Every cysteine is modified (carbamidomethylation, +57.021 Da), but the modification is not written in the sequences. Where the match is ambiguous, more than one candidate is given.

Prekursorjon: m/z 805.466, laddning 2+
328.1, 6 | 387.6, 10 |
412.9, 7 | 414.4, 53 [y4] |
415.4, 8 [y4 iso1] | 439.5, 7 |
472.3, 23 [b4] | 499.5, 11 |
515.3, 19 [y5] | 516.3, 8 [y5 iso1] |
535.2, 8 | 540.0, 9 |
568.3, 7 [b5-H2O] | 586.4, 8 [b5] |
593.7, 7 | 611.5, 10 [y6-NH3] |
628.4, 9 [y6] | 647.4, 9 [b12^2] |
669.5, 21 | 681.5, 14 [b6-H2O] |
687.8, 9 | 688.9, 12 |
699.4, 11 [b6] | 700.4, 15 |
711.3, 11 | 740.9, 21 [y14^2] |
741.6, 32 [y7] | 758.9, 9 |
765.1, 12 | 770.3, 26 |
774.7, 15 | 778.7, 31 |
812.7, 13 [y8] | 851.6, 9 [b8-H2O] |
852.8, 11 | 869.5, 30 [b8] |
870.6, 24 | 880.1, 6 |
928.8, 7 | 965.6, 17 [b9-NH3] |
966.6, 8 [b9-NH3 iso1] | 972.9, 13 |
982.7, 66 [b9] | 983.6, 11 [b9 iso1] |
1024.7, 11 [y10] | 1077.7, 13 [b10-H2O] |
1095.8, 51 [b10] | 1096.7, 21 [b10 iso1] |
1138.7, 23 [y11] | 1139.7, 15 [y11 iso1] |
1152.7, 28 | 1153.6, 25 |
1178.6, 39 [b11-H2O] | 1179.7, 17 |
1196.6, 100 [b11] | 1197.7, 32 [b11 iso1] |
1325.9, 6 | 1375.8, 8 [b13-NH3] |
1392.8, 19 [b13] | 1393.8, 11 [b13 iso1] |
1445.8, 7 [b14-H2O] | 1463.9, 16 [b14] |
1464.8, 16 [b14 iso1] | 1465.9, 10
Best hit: ERADNLVALLTPVAK
ID confidence: very strong, 99%
Runners-up: none
Formula: C71H124N20O22
Monoisotopic mass: 1608.9199 Da
Cleavages seen: 12 of 14
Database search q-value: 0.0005
Measured neutral mass: 1608.917 Da
Order taken from the database: R2-D4

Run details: Enzymatic digestion was performed using trypsin. The instrument used was LTQ Orbitrap Velos. The fragment scans are low resolution (about ±0.5 m/z).